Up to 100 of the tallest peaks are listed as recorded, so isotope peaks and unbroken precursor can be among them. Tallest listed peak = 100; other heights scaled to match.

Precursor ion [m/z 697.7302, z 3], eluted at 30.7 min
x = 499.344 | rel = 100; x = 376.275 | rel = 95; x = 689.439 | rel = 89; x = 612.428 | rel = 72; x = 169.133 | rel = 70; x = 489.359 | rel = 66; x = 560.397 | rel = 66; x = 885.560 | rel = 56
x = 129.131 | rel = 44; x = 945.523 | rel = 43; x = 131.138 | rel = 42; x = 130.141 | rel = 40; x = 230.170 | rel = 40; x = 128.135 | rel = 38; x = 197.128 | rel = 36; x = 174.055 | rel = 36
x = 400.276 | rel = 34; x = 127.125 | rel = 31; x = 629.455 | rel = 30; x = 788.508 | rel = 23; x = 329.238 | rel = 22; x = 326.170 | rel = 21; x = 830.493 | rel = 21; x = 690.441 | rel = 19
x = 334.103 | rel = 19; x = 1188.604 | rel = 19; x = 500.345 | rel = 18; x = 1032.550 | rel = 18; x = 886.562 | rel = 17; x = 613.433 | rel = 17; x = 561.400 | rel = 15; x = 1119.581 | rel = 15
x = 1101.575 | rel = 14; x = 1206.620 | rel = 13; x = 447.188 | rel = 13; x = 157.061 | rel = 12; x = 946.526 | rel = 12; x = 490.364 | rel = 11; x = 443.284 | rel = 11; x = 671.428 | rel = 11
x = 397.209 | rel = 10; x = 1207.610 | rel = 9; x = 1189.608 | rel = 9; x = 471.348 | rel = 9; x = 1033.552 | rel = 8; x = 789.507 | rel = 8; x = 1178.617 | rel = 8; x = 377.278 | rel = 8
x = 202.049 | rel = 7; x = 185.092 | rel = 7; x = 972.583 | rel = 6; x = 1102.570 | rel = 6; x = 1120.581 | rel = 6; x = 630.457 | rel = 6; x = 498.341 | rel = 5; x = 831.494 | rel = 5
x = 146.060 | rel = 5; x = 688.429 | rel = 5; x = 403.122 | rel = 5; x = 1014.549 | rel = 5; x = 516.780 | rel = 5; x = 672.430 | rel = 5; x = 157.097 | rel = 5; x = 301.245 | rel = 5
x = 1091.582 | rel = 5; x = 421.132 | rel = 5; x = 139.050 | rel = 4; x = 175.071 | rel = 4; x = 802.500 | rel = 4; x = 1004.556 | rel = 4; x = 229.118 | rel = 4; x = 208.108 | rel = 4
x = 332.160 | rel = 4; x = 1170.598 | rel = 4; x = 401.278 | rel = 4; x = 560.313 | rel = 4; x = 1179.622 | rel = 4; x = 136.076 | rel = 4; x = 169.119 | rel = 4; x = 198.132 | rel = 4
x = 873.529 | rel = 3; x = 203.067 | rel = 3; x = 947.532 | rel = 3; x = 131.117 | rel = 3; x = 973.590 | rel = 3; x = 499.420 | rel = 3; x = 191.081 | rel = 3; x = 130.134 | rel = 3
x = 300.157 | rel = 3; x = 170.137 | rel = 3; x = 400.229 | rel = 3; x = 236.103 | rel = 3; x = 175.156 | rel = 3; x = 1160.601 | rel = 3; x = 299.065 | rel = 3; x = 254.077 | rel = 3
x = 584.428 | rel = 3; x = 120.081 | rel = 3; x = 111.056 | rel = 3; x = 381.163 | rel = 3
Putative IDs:
- (+229.16)-VAVIW(+31.99)DSSSPVEALK(+229.16) - fairly confident
Calculated monoisotopic mass: 2090.1665 Da
Error: +1.1 ppm
Share of listed intensity explained: 89%
Bond coverage: 14 of 14
Protein: Anamorsin (CIAPIN1, Q5ZJA2)
Protein positions: 12-26
Organism: Gallus gallus
Neutral mass: 2090.169 Da
Residues the ladder does not order: none
Fragment assignments: 127.125: reporter ion | 128.135: reporter ion | 129.131: reporter ion | 130.134: reporter ion | 130.141: reporter ion | 131.138: reporter ion | 157.061: internal-SS-H2O | 157.097: internal-SP-CO | 169.133: internal-PV-CO | 170.137: internal-PV-CO M+1 | 175.071: internal-SS | 185.092: internal-SP | 197.128: internal-PV | 198.132: internal-PV M+1 | 203.067: internal-DS | 229.118: internal-VE | 230.170: whole tag | 300.157: internal-VEA | 301.245: a1 | 326.170: internal-PVE | 329.238: b1 | 332.160: internal-IW(+31.99) | 334.103: internal-W(+31.99)D | 376.275: y1 | 377.278: y1 M+1 | 397.209: internal-PVEA | 400.276: b2 | 401.278: b2 M+1 | 403.122: internal-W(+31.99)DS-H2O | 421.132: internal-W(+31.99)DS | 443.284: y6++ | 447.188: internal-IW(+31.99)D | 471.348: a3 | 489.359: y2 | 490.364: y2 M+1 | 499.344: b3 | 500.345: b3 M+1 | 560.397: y3 | 561.400: y3 M+1 | 612.428: b4 | 613.433: b4 M+1 | 671.428: y4-H2O | 672.430: y4-H2O M+1 | 689.439: y4 | 690.441: y4 M+1 | 788.508: y5 | 789.507: y5 M+1 | 802.500: a5 | 830.493: b5 | 831.494: b5 M+1 | 885.560: y6 | 886.562: y6 M+1 | 945.523: b6 | 946.526: b6 M+1 | 947.532: b6 M+2 | 972.583: y7 | 973.590: y7 M+1 | 1004.556: a7 | 1014.549: b7-H2O | 1032.550: b7 | 1033.552: b7 M+1 | 1101.575: b8-H2O | 1102.570: b8-H2O M+1 | 1119.581: b8 | 1120.581: b8 M+1 | 1178.617: a9 | 1179.622: a9 M+1 | 1188.604: b9-H2O | 1189.608: b9-H2O M+1 | 1206.620: b9

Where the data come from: The sample was prepared from Gallus gallus. Conditions of this sample: strain: specific-pathogen-free chicken; material: bursa of Fabricius; fraction: 5. Protease used: trypsin. These are HCD spectra acquired on Q Exactive Plus.